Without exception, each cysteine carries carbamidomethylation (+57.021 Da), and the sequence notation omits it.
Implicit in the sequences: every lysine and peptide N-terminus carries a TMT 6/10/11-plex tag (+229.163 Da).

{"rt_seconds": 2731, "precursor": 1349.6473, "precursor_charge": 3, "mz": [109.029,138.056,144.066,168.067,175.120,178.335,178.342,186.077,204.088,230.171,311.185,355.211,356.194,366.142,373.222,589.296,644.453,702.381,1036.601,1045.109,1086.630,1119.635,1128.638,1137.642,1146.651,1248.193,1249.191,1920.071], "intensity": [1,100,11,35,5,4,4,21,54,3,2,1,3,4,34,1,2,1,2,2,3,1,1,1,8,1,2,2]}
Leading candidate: GKANSTGTLVITDPTR, glycosylated (about 1956 Da of glycan, composition uncertain), taking the precursor as the M+2 isotope peak
Certainty: 90%
Explained peaks: [(138.06, "oxonium HexNAc fragment"), (204.09, "oxonium HexNAc"), (168.07, "oxonium HexNAc-2H2O"), (373.22, "y3"), (186.08, "oxonium HexNAc-H2O"), (144.07, "oxonium HexNAc fragment"), (1146.65, "Y1++"), (175.12, "y1"), (366.14, "oxonium HexHexNAc"), (356.19, "y3-NH3"), (230.17, "whole tag"), (644.45, "b2"), (1045.11, "Y0++"), (355.21, "y3-H2O"), (1248.19, "Y2++"), (589.30, "y5"), (702.38, "y6")]

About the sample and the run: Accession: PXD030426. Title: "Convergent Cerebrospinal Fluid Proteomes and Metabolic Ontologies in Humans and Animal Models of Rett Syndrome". The study's record names Homo sapiens and Rattus norvegicus. Protease: trypsin. The fragmentation method was HCD, and the measurements were made on Orbitrap Fusion Lumos.